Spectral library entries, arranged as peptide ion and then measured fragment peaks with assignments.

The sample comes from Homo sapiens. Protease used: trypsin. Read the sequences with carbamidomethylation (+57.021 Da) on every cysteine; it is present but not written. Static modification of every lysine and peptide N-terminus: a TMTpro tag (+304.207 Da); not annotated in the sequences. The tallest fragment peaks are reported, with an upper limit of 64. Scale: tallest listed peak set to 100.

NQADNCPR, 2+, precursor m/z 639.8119
115.086 2
136.075 4
140.081 2
158.092 5 y1-NH3
175.118 8 y1
212.139 3
230.170 7
255.144 22 y2-NH3
272.171 14 y2
275.080 3
305.214 4 intact tag
321.208 4
336.220 4
415.175 3 y3-NH3
419.257 4 b1
432.202 5 y3
463.225 7
529.218 8 y4-NH3
546.244 62 y4
547.315 8 b2
583.259 3
600.284 7
618.352 6 b3
623.332 5
643.260 2 y5-H2O
644.245 4 y5-NH3
652.441 2
661.272 5 y5
710.363 2
732.308 4 y6
733.379 11 b4
786.348 5
835.307 2
847.422 8 b5
848.125 2
860.367 4 y7
866.413 3
949.415 2
957.382 2
958.385 4
971.458 3
974.409 4
979.457 2
1032.433 4
1049.454 5
1061.453 2
1063.464 2
1087.445 4
1101.455 3
1102.459 8
1103.465 9
1104.467 16
1105.470 22
1118.484 13
1119.484 32
1120.488 36
1121.491 65
1122.494 94
1123.496 100
1148.482 3
1149.485 5
1150.489 5
1151.491 6
1179.489 2
Posterior probability: 99%